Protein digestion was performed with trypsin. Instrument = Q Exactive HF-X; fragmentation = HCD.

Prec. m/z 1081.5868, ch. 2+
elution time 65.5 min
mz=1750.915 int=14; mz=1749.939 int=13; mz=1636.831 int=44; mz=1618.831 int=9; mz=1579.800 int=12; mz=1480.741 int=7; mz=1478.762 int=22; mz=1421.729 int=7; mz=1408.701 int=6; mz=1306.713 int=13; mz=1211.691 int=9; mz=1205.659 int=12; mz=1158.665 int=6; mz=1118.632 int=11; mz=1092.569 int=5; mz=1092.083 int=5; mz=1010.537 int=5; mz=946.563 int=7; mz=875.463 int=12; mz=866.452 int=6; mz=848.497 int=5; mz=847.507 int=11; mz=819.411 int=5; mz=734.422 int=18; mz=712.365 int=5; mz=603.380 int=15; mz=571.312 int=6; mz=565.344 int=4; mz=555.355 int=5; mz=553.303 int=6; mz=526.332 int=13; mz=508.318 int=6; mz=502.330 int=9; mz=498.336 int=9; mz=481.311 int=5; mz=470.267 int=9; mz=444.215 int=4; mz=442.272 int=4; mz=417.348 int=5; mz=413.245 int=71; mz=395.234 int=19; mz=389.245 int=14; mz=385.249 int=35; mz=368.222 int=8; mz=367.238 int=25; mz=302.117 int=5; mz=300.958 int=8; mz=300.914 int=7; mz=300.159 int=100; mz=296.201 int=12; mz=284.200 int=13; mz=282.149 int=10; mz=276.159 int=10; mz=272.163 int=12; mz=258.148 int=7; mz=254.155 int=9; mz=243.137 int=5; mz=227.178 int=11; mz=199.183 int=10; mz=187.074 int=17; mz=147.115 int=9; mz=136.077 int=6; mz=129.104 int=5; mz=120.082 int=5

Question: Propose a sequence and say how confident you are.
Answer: EGLIIGTGDTSGDVIMTLIEK, 0.90

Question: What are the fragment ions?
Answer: b3 300.159 | b4 413.245 | y16 1636.831 | a4 385.249 | y14 1478.762 | b4-H2O 395.234 | y6 734.422 | b2 187.074 | y5 603.380 | y3 389.245 | GLI internal 284.200 | b5 526.332 | y12 1306.713 | y11 1205.659 | a3 272.163 | y15 1579.800 | y17++ 875.463 | y7 847.507 | y10 1118.632 | LI internal 227.178 | LI-CO internal 199.183 | y2 276.159 | b3-H2O 282.149 | y4 502.330 | a5 498.336 | y1 147.115 | y16-H2O 1618.831 | y13 1421.729 | y2-H2O 258.148 | b5-H2O 508.318 | y17-H2O++ 866.452 | y1-H2O 129.104 | IE internal 243.137 | b6-H2O 565.344

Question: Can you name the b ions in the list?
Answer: b2, b3, b4 and b5.

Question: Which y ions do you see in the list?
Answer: y1, y2, y3, y4, y5, y6, y7, y10, y11, y12, y13, y14, y15, y16 and y17.

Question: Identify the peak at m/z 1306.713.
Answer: m/z 1306.713 corresponds to y12, i.e. the last 12 residues (TSGDVIMTLIEK), charge 1+.

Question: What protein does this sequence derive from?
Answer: DNA polymerase III PolC-type (polC, A0A9Q3SYX5, Leuconostoc gasicomitatum), residues 653 to 673.